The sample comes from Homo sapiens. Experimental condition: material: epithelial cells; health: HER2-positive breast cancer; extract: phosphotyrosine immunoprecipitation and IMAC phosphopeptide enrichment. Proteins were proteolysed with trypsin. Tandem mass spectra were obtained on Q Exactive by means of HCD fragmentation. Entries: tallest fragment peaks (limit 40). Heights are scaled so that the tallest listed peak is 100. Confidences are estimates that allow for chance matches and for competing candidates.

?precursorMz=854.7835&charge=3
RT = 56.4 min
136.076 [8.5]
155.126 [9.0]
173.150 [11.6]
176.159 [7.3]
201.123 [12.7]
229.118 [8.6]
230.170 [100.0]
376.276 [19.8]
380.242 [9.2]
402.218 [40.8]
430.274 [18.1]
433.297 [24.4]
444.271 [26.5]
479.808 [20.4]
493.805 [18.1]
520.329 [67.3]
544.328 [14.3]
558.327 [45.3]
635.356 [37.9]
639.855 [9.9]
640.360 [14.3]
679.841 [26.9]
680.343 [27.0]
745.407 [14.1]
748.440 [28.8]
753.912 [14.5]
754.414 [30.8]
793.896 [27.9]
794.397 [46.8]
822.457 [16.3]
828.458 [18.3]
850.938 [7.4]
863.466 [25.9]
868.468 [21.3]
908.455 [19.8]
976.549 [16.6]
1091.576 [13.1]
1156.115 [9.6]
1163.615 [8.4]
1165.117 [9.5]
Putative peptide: [+229.1629]-GDK[+229.1629]QVEY[+79.9663]LDLDLDSGK[+229.1629], 99%
PTMs: a TMT 6/10/11-plex tag on the N-terminus, a TMT 6/10/11-plex tag on K3, phosphorylation on Y7 and a TMT 6/10/11-plex tag on K16 | Chemical formula: C101[13C]12H184N22[15N]3O39P | Calculated mass: 2561.3235 Da | Backbone bonds with an ion: 14 of 15 | Protein: GRB2-associated-binding protein 1 (GAB1, Q13480) | Position in protein: 621-636 | Order taken from the database: G1-D2
What each peak is:
136.08 imm Y
201.12 internal-VE-CO
229.12 internal-VE
230.17 cleaved tag
376.28 y1+
380.24 b3++
402.22 b2+
433.30 y2+
444.27 b4++
493.81 b5++
520.33 y3+
558.33 b6++
635.36 y4+
679.84 b7++
680.34 b7++ isotope
748.44 y5+
793.90 b9++
794.40 b9++ isotope
863.47 y6+
976.55 y7+
1091.58 y8+